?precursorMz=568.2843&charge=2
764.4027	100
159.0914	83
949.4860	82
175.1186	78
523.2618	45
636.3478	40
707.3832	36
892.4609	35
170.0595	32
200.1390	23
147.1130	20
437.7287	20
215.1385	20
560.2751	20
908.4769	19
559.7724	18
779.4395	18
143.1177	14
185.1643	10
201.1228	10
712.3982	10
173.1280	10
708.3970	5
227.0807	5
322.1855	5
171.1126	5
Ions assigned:
| m/z | ion |
|---|---|
| 175.1186 | y1 +R |
| 322.1855 | y2 +F |
| 523.2618 | y4 +SN |
| 636.3478 | y5 +L |
| 707.3832 | y6 +A |
| 764.4027 | y7 +G |
| 892.4609 | y8 +Q |
| 949.4860 | y9 +G |
| 437.7287 | y8-H2O^2+ |
| 559.7724 | precursor-NH3^2+ |
| 173.1280 | internal LS-CO |
| 201.1228 | internal LS |
| 159.0914 | imm(W) |
| 560.2751 | precursor-NH3^2+ 13C |
Leading candidate: WGQGALSNFR [very strong, 99%]
Chemical formula: C51H74N16O14
Precursor mass error: -2.6 ppm
Bond coverage: 8 of 9
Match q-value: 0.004
Stretches of unproven order: S7-N8

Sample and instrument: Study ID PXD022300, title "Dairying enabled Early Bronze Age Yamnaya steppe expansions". Sample details: organism: Homo sapiens; material: dental calculus (ancient). The peptides come from proteins digested with trypsin. Spectrometer: Q Exactive HF.